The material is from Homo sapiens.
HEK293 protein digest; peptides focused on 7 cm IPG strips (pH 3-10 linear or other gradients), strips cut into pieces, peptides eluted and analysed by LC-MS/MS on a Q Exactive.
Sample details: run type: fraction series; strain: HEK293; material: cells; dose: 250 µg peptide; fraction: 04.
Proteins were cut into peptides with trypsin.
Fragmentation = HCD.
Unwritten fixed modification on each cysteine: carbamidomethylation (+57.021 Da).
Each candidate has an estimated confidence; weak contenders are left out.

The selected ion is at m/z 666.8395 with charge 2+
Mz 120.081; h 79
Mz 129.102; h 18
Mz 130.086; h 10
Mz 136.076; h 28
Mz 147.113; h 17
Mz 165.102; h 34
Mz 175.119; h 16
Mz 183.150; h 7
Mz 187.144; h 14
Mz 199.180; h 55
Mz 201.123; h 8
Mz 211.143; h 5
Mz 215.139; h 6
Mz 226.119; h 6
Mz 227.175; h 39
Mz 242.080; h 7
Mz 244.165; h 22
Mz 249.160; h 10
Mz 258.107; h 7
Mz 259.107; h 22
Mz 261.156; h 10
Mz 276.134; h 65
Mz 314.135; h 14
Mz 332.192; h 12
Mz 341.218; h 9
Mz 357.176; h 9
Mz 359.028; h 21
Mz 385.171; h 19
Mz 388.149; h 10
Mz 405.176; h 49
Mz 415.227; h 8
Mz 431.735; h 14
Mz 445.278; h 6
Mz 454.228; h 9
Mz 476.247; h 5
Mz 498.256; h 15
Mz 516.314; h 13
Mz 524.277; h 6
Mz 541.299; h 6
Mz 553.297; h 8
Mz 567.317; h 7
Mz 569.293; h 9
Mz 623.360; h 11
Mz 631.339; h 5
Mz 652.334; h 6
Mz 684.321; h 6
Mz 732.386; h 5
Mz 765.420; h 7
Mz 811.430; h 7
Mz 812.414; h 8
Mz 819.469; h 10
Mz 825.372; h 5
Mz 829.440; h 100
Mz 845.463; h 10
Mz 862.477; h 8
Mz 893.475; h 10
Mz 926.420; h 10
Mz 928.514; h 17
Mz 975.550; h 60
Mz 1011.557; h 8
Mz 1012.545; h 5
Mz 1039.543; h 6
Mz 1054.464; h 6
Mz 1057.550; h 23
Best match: FQQ(deam)VPTDALANK (prob. 99%)
Modifications: deamidation on Q3 | Formula: C59H93N15O20 | Calculated monoisotopic mass: 1331.6721 Da | Precursor error: -5.8 ppm | Bond coverage: 10 of 11 | Protein: La-related protein 1 (LARP1, Q6PKG0) | Protein positions: 742-753 | Neutral mass: 1331.664 Da
Peak labels: 120.081: imm(F); 129.102: y1-H2O; 130.086: y1-NH3; 147.113: y1; 258.107: internal-QQ(deam); 259.107: b2-NH3; 261.156: y2; 276.134: b2; 314.135: internal-PTD; 332.192: y3; 357.176: internal-QQ(deam)V; 385.171: internal-PTDA; 388.149: b3-NH3; 405.176: b3; 415.227: y8++; 445.278: y4; 454.228: internal-QQ(deam)VP; 498.256: internal-PTDAL; 516.314: y5; 569.293: internal-PTDALA; 631.339: y6; 732.386: y7; 811.430: y8-H2O; 812.414: y8-NH3; 829.440: y8; 928.514: y9; 1039.543: y10-H2O; 1057.550: y10